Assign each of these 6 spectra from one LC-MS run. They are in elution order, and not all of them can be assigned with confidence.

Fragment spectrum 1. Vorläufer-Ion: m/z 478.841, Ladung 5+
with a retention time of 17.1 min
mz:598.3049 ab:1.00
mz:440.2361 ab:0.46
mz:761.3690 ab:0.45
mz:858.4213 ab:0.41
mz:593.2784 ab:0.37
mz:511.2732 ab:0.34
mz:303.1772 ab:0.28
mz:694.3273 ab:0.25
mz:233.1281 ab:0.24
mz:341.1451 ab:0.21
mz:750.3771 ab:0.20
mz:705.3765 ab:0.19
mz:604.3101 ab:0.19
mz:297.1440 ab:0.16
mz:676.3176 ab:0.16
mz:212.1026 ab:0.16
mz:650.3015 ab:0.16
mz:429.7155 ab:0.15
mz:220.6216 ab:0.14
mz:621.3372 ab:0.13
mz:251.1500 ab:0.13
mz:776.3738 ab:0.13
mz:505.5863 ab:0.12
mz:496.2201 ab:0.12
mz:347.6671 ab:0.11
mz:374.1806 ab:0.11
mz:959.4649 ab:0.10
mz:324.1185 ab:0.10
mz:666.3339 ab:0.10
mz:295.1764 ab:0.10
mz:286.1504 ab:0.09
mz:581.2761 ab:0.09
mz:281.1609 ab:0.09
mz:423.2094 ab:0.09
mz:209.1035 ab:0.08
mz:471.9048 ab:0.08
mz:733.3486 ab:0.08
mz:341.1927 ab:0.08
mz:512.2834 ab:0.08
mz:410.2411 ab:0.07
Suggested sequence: QGLKPNEAPSRHDTPYSAHQR picked at isotope +1 (80%); or QGLKPN[Deamidated]EAPSRHDTPYSAHQR (5%)
Peaks accounted for for the first candidate:
mz:598.3049 ab:1.00 [y5]
mz:440.2361 ab:0.46 [y3]
mz:761.3690 ab:0.45 [y6]
mz:858.4213 ab:0.41 [y7]
mz:593.2784 ab:0.37 [internal-PSRHD]
mz:511.2732 ab:0.34 [y4]
mz:303.1772 ab:0.28 [y2]
mz:694.3273 ab:0.25 [internal-PSRHDT]
mz:233.1281 ab:0.24 [?]
mz:341.1451 ab:0.21 [internal-PNE]
mz:750.3771 ab:0.20 [b7-NH3]
mz:705.3765 ab:0.19 [?]
mz:604.3101 ab:0.19 [?]
mz:297.1440 ab:0.16 [?]
mz:676.3176 ab:0.16 [?]
mz:212.1026 ab:0.16 [internal-PN]
mz:650.3015 ab:0.16 [?]
mz:429.7155 ab:0.15 [y7^2]
mz:220.6216 ab:0.14 [y3^2]
mz:621.3372 ab:0.13 [b6-NH3]
mz:251.1500 ab:0.13 [?]
mz:776.3738 ab:0.13 [y13^2]
mz:505.5863 ab:0.12 [?]
mz:496.2201 ab:0.12 [?]
mz:347.6671 ab:0.11 [?]
mz:374.1806 ab:0.11 [?]
mz:959.4649 ab:0.10 [y8]
mz:324.1185 ab:0.10 [?]
mz:666.3339 ab:0.10 [?]
mz:295.1764 ab:0.10 [?]
mz:286.1504 ab:0.09 [y2-NH3]
mz:581.2761 ab:0.09 [y5-NH3]
mz:281.1609 ab:0.09 [b3-H2O]
mz:423.2094 ab:0.09 [y3-NH3]
mz:209.1035 ab:0.08 [internal-AH]
mz:471.9048 ab:0.08 [?]
mz:733.3486 ab:0.08 [?]
mz:341.1927 ab:0.08 [internal-PSR]
mz:512.2834 ab:0.08 [?]
mz:410.2411 ab:0.07 [b4-NH3]

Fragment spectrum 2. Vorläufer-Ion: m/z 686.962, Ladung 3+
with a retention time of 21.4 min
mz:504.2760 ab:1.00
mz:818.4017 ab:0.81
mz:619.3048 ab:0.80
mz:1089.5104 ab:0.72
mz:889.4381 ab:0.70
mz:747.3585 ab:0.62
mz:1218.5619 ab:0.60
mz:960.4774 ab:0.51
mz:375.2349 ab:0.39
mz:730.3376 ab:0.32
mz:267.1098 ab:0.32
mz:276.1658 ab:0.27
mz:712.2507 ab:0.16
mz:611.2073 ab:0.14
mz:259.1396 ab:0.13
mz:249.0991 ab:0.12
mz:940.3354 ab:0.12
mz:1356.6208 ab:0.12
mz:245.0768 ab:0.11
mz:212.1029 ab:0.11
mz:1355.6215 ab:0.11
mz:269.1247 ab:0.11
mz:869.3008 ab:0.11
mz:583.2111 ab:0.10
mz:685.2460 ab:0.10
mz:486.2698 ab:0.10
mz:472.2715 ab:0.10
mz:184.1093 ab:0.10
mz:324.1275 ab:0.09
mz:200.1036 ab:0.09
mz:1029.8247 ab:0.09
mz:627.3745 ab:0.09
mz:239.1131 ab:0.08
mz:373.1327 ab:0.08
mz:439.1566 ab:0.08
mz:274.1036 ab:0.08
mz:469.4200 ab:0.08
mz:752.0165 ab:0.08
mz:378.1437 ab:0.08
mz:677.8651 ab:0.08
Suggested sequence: GATGDDGEHEEAAAQDEVTR picked at isotope +1 (99%)
Peaks accounted for:
mz:504.2760 ab:1.00 [y4]
mz:818.4017 ab:0.81 [y7]
mz:619.3048 ab:0.80 [y5]
mz:1089.5104 ab:0.72 [y10]
mz:889.4381 ab:0.70 [y8]
mz:747.3585 ab:0.62 [y6]
mz:1218.5619 ab:0.60 [y11]
mz:960.4774 ab:0.51 [y9]
mz:375.2349 ab:0.39 [y3]
mz:730.3376 ab:0.32 [y6-NH3]
mz:267.1098 ab:0.32 [internal-EH]
mz:276.1658 ab:0.27 [y2]
mz:712.2507 ab:0.16 [?]
mz:611.2073 ab:0.14 [?]
mz:259.1396 ab:0.13 [y2-NH3]
mz:249.0991 ab:0.12 [internal-EH-H2O]
mz:940.3354 ab:0.12 [?]
mz:1356.6208 ab:0.12 [y12 isotope]
mz:245.0768 ab:0.11 [internal-DE]
mz:212.1029 ab:0.11 [b3-H2O]
mz:1355.6215 ab:0.11 [y12]
mz:269.1247 ab:0.11 [b4-H2O]
mz:869.3008 ab:0.11 [?]
mz:583.2111 ab:0.10 [?]
mz:685.2460 ab:0.10 [b8-H2O]
mz:486.2698 ab:0.10 [y4-H2O]
mz:472.2715 ab:0.10 [?]
mz:184.1093 ab:0.10 [?]
mz:324.1275 ab:0.09 [internal-GEH]
mz:200.1036 ab:0.09 [internal-AQ]
mz:1029.8247 ab:0.09 [?]
mz:627.3745 ab:0.09 [?]
mz:239.1131 ab:0.08 [internal-EH-CO]
mz:373.1327 ab:0.08 [internal-QDE]
mz:439.1566 ab:0.08 [internal-DGEH]
mz:274.1036 ab:0.08 [internal-TGD]
mz:469.4200 ab:0.08 [?]
mz:752.0165 ab:0.08 [?]
mz:378.1437 ab:0.08 [?]
mz:677.8651 ab:0.08 [?]

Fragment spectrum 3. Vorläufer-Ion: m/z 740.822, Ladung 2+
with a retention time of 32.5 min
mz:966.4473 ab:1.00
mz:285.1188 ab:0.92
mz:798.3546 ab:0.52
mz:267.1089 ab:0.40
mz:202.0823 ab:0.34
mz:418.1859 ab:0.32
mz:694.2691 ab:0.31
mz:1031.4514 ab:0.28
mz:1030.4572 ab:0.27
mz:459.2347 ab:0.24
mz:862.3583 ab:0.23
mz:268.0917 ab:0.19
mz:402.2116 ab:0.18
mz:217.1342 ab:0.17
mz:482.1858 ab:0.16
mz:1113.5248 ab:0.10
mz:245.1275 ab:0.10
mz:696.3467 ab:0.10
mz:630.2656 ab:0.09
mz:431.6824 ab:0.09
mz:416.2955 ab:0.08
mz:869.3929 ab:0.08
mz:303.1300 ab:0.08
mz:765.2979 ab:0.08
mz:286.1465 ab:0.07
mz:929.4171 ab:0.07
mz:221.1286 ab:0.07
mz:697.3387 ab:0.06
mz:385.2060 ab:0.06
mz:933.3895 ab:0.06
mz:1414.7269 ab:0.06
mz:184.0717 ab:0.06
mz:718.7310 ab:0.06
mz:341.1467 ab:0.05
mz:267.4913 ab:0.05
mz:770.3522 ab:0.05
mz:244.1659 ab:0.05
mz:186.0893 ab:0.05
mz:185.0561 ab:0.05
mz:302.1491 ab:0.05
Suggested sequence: NSTFPAPAPDM[Oxidation]C[Carbamidomethyl]R picked at isotope +1 (99%)
Peaks accounted for:
mz:966.4473 ab:1.00 [y9-CH4SO]
mz:285.1188 ab:0.92 [b3-H2O]
mz:798.3546 ab:0.52 [y7-CH4SO]
mz:267.1089 ab:0.40 [?]
mz:202.0823 ab:0.34 [b2]
mz:418.1859 ab:0.32 [y3-CH4SO]
mz:694.2691 ab:0.31 [y5]
mz:1031.4514 ab:0.28 [y9 isotope]
mz:1030.4572 ab:0.27 [y9]
mz:459.2347 ab:0.24 [?]
mz:862.3583 ab:0.23 [y7]
mz:268.0917 ab:0.19 [?]
mz:402.2116 ab:0.18 [?]
mz:217.1342 ab:0.17 [?]
mz:482.1858 ab:0.16 [y3]
mz:1113.5248 ab:0.10 [?]
mz:245.1275 ab:0.10 [?]
mz:696.3467 ab:0.10 [?]
mz:630.2656 ab:0.09 [y5-CH4SO]
mz:431.6824 ab:0.09 [y7^2]
mz:416.2955 ab:0.08 [?]
mz:869.3929 ab:0.08 [y8-CH4SO]
mz:303.1300 ab:0.08 [b3]
mz:765.2979 ab:0.08 [y6]
mz:286.1465 ab:0.07 [?]
mz:929.4171 ab:0.07 [?]
mz:221.1286 ab:0.07 [?]
mz:697.3387 ab:0.06 [b7-H2O]
mz:385.2060 ab:0.06 [?]
mz:933.3895 ab:0.06 [y8]
mz:1414.7269 ab:0.06 [?]
mz:184.0717 ab:0.06 [b2-H2O]
mz:718.7310 ab:0.06 [?]
mz:341.1467 ab:0.05 [?]
mz:267.4913 ab:0.05 [?]
mz:770.3522 ab:0.05 [?]
mz:244.1659 ab:0.05 [?]
mz:186.0893 ab:0.05 [?]
mz:185.0561 ab:0.05 [b2-NH3]
mz:302.1491 ab:0.05 [?]

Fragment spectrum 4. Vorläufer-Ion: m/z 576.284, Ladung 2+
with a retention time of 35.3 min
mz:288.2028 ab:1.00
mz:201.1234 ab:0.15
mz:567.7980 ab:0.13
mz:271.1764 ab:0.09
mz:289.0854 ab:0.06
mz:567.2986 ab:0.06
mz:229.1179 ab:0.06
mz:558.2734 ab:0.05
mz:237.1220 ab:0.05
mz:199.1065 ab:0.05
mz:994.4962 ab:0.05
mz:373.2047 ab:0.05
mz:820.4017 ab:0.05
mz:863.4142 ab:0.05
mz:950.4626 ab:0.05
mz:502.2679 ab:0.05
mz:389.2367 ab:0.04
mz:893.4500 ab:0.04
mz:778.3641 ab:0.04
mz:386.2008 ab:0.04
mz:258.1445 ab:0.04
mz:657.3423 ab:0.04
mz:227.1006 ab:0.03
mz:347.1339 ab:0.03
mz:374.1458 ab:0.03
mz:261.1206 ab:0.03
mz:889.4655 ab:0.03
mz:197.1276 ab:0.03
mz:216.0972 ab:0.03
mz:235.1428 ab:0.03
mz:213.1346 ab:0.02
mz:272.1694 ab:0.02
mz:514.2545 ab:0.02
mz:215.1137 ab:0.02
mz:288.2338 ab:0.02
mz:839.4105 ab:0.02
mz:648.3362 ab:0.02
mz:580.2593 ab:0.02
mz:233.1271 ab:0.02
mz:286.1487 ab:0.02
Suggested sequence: VGMTNMQLEK picked at isotope +1 (70%)
Peaks accounted for:
mz:288.2028 ab:1.00 [?]
mz:201.1234 ab:0.15 [?]
mz:567.7980 ab:0.13 [?]
mz:271.1764 ab:0.09 [?]
mz:289.0854 ab:0.06 [?]
mz:567.2986 ab:0.06 [?]
mz:229.1179 ab:0.06 [?]
mz:558.2734 ab:0.05 [?]
mz:237.1220 ab:0.05 [?]
mz:199.1065 ab:0.05 [?]
mz:994.4962 ab:0.05 [?]
mz:373.2047 ab:0.05 [?]
mz:820.4017 ab:0.05 [?]
mz:863.4142 ab:0.05 [y7]
mz:950.4626 ab:0.05 [?]
mz:502.2679 ab:0.05 [?]
mz:389.2367 ab:0.04 [y3]
mz:893.4500 ab:0.04 [?]
mz:778.3641 ab:0.04 [?]
mz:386.2008 ab:0.04 [?]
mz:258.1445 ab:0.04 [y2-H2O]
mz:657.3423 ab:0.04 [?]
mz:227.1006 ab:0.03 [?]
mz:347.1339 ab:0.03 [?]
mz:374.1458 ab:0.03 [?]
mz:261.1206 ab:0.03 [?]
mz:889.4655 ab:0.03 [?]
mz:197.1276 ab:0.03 [?]
mz:216.0972 ab:0.03 [?]
mz:235.1428 ab:0.03 [?]
mz:213.1346 ab:0.02 [?]
mz:272.1694 ab:0.02 [?]
mz:514.2545 ab:0.02 [?]
mz:215.1137 ab:0.02 [?]
mz:288.2338 ab:0.02 [?]
mz:839.4105 ab:0.02 [?]
mz:648.3362 ab:0.02 [y5]
mz:580.2593 ab:0.02 [?]
mz:233.1271 ab:0.02 [?]
mz:286.1487 ab:0.02 [?]

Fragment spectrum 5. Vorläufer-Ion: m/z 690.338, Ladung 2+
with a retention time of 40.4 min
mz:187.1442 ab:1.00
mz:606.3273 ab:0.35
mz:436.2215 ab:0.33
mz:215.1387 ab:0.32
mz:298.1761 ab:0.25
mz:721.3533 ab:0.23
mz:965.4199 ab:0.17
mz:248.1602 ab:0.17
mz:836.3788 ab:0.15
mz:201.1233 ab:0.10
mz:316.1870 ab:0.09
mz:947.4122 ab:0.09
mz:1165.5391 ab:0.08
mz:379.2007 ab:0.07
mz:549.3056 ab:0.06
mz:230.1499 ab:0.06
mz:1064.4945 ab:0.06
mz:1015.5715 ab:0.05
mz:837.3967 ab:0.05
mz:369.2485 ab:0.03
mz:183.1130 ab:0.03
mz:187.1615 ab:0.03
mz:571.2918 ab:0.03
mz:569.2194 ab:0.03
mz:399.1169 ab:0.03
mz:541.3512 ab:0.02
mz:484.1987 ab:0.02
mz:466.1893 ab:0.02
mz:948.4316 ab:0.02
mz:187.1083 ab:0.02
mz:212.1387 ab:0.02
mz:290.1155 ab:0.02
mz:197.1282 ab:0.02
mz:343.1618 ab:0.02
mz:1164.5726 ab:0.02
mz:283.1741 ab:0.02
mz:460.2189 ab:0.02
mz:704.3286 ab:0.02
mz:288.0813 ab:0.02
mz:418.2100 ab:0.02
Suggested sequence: TLTVEDN[Deamidated]GIGMTK (99%)
Peaks accounted for:
mz:187.1442 ab:1.00 [a2]
mz:606.3273 ab:0.35 [y6]
mz:436.2215 ab:0.33 [y4]
mz:215.1387 ab:0.32 [b2]
mz:298.1761 ab:0.25 [b3-H2O]
mz:721.3533 ab:0.23 [y7]
mz:965.4199 ab:0.17 [y9]
mz:248.1602 ab:0.17 [y2]
mz:836.3788 ab:0.15 [y8]
mz:201.1233 ab:0.10 [internal-TV]
mz:316.1870 ab:0.09 [b3]
mz:947.4122 ab:0.09 [y9-H2O]
mz:1165.5391 ab:0.08 [y11]
mz:379.2007 ab:0.07 [y3]
mz:549.3056 ab:0.06 [y5]
mz:230.1499 ab:0.06 [y2-H2O]
mz:1064.4945 ab:0.06 [y10]
mz:1015.5715 ab:0.05 [?]
mz:837.3967 ab:0.05 [?]
mz:369.2485 ab:0.03 [?]
mz:183.1130 ab:0.03 [internal-TV-H2O]
mz:187.1615 ab:0.03 [?]
mz:571.2918 ab:0.03 [?]
mz:569.2194 ab:0.03 [?]
mz:399.1169 ab:0.03 [?]
mz:541.3512 ab:0.02 [?]
mz:484.1987 ab:0.02 [?]
mz:466.1893 ab:0.02 [?]
mz:948.4316 ab:0.02 [?]
mz:187.1083 ab:0.02 [?]
mz:212.1387 ab:0.02 [?]
mz:290.1155 ab:0.02 [internal-GMT]
mz:197.1282 ab:0.02 [b2-H2O]
mz:343.1618 ab:0.02 [internal-N[Deamidated]GIG]
mz:1164.5726 ab:0.02 [?]
mz:283.1741 ab:0.02 [?]
mz:460.2189 ab:0.02 [?]
mz:704.3286 ab:0.02 [y7-NH3]
mz:288.0813 ab:0.02 [internal-DN[Deamidated]G]
mz:418.2100 ab:0.02 [y4-H2O]

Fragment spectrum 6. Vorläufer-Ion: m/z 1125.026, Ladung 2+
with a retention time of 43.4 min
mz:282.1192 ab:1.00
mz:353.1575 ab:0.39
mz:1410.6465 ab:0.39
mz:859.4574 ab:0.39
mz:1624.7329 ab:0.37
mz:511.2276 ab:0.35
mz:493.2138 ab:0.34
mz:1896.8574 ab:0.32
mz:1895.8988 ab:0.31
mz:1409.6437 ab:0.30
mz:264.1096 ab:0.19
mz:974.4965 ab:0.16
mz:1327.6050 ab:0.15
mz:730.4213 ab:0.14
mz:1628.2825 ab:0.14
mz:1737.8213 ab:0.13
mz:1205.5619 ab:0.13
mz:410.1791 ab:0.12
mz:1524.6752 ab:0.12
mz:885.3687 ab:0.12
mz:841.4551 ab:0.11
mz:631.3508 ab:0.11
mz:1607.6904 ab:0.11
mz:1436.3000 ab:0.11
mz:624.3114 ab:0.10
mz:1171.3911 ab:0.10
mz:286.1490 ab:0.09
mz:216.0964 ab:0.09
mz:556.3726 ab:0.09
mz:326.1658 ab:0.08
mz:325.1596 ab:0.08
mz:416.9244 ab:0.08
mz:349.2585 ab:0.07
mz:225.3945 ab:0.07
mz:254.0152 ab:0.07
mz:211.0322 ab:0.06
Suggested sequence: SGHAGTLTNGFC[Carbamidomethyl]ADEVSAAVQR picked at isotope +1 (98%)
Peaks accounted for:
mz:282.1192 ab:1.00 [b3]
mz:353.1575 ab:0.39 [b4]
mz:1410.6465 ab:0.39 [y13 isotope]
mz:859.4574 ab:0.39 [y8]
mz:1624.7329 ab:0.37 [y15]
mz:511.2276 ab:0.35 [b6]
mz:493.2138 ab:0.34 [b6-H2O]
mz:1896.8574 ab:0.32 [?]
mz:1895.8988 ab:0.31 [y18]
mz:1409.6437 ab:0.30 [y13]
mz:264.1096 ab:0.19 [b3-H2O]
mz:974.4965 ab:0.16 [y9]
mz:1327.6050 ab:0.15 [?]
mz:730.4213 ab:0.14 [y7]
mz:1628.2825 ab:0.14 [?]
mz:1737.8213 ab:0.13 [y16]
mz:1205.5619 ab:0.13 [y11]
mz:410.1791 ab:0.12 [b5]
mz:1524.6752 ab:0.12 [?]
mz:885.3687 ab:0.12 [?]
mz:841.4551 ab:0.11 [y8-H2O]
mz:631.3508 ab:0.11 [y6]
mz:1607.6904 ab:0.11 [?]
mz:1436.3000 ab:0.11 [?]
mz:624.3114 ab:0.10 [b7]
mz:1171.3911 ab:0.10 [?]
mz:286.1490 ab:0.09 [y2-NH3]
mz:216.0964 ab:0.09 [internal-TN]
mz:556.3726 ab:0.09 [?]
mz:326.1658 ab:0.08 [?]
mz:325.1596 ab:0.08 [a4]
mz:416.9244 ab:0.08 [?]
mz:349.2585 ab:0.07 [?]
mz:225.3945 ab:0.07 [?]
mz:254.0152 ab:0.07 [?]
mz:211.0322 ab:0.06 [?]

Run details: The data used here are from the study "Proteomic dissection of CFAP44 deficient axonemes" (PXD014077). The sample under study is from Leishmania mexicana MHOM/GT/2001/U1103. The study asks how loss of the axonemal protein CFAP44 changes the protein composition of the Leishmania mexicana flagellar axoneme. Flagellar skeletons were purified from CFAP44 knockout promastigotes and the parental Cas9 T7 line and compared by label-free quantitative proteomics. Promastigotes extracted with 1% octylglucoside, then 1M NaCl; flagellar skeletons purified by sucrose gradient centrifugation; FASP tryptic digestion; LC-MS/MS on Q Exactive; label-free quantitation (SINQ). Sample details: strain: MHOM/GT/2001/U1103 Cas9 T7; material: flagellar skeletons (axonemes) of promastigotes; genotype: parental (Cas9 T7); extract: detergent- and salt-insoluble flagellar skeleton fraction. The proteins underwent trypsin digestion. Run on Q Exactive, fragmented with HCD.